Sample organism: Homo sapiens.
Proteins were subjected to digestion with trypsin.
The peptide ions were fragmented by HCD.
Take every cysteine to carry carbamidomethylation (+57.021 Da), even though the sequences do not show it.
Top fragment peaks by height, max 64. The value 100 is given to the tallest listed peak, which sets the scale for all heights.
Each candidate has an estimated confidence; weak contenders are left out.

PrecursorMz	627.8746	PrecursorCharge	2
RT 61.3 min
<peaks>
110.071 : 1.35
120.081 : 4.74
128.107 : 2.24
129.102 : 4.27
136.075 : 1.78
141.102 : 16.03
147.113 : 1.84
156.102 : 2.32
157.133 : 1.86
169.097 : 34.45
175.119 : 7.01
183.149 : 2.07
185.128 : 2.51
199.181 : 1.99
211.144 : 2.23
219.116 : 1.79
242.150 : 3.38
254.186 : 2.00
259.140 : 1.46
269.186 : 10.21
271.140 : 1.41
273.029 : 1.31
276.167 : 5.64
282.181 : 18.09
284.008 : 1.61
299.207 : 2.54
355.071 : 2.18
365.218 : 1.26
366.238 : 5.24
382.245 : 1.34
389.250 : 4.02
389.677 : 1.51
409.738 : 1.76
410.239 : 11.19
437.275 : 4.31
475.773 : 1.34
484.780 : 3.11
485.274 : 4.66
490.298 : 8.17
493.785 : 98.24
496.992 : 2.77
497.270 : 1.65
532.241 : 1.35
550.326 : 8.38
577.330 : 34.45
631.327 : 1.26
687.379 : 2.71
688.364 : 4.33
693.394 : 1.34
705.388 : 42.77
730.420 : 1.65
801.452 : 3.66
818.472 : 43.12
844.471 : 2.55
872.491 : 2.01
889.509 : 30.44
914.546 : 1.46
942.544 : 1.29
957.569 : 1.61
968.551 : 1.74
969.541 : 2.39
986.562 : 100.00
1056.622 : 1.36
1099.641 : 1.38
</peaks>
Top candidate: [Acetyl]-LLPALQSTITR - 99%
Chemical formula: C56H99N15O17
Explained intensity: 91%
Bonds covered: 10 of 10
Neutral mass: 1253.735 Da
Stretches of unproven order: none
Peaks accounted for: a(1) at 128.107, internal-PA-CO at 141.102, b(1) at 156.102, internal-AL-CO at 157.133, internal-PA at 169.097, y(1) at 175.119, internal-LP-CO at 183.149, internal-AL at 185.128, internal-LP at 211.144, internal-LQ at 242.150, y(2)-NH3 at 259.140, b(2) at 269.186, y(2) at 276.167, internal-LPA at 282.181, b(3) at 366.238, y(3) at 389.250, y(7)++ at 409.738, internal-PALQ at 410.239, b(4) at 437.275, y(9)-H2O++ at 484.780, y(9)-NH3++ at 485.274, y(4) at 490.298, y(9)++ at 493.785, internal-PALQS at 497.270, y(10)++ at 550.326, y(5) at 577.330, y(6)-H2O at 687.379, y(6)-NH3 at 688.364, y(6) at 705.388, y(7)-NH3 at 801.452, y(7) at 818.472, y(8) at 889.509, y(9)-H2O at 968.551, y(9)-NH3 at 969.541, y(9) at 986.562, y(10) at 1099.641